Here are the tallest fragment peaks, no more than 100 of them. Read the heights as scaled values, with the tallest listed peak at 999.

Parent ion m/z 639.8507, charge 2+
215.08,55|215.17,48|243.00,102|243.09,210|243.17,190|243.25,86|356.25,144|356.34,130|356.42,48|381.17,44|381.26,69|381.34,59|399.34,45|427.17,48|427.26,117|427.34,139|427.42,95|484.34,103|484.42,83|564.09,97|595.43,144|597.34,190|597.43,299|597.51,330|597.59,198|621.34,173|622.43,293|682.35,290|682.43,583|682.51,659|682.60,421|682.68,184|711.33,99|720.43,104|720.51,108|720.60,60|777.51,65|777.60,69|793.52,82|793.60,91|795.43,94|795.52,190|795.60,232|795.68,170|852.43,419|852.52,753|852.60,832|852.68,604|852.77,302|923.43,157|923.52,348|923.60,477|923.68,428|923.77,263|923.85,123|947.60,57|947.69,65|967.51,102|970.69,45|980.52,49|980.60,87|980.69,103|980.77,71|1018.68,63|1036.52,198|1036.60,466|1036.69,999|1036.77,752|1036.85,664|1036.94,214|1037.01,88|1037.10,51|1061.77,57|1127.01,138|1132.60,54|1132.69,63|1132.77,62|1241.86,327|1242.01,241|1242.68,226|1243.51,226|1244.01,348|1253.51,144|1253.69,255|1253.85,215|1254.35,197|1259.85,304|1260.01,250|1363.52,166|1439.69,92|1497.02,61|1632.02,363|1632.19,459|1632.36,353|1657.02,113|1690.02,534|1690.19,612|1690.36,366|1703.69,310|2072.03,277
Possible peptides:
- IELAGISDVYAK, probable
Formula: C58H95N13O19; Share of listed intensity explained: 21%; Bonds covered: 9 of 11; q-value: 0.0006; Source protein: Small ribosomal subunit protein uS5 (rpsE, Q6MSP2); Protein positions: 152-163; Measured neutral mass: 1277.687 Da; Order taken from the database: I1-E2, D8-V9
Identified fragments:
- y10, 1036.69
- y8, 852.60
- y6, 682.51
- y9, 923.60
- b6, 597.51
- y7, 795.60
- b2, 243.09
- b3, 356.25
- y5, 595.43
- b4, 427.34
- b5, 484.34
- y3, 381.26
- y7-H2O, 777.60
- y10-H2O, 1018.68
- b11, 1132.69
- b10, 1061.77
- a2, 215.08
- a4, 399.34

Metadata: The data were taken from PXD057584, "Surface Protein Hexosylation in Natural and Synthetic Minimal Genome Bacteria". Organisms in this study: Mycoplasmoides genitalium G37 and Mycoplasma mycoides subsp. capri str. GM12. Sample details: strain: JCVI-Syn3A; material: membrane-enriched cell fraction; genotype: synthetic minimal genome; medium: SP4 medium with 3 mg/mL maltose; time: stationary phase; extract: trypsin/Lys-C digest, C18 cleanup. For digestion, trypsin was used. The instrument in this experiment was LTQ Orbitrap Velos Pro. Fragment m/z values are accurate only to about 0.5.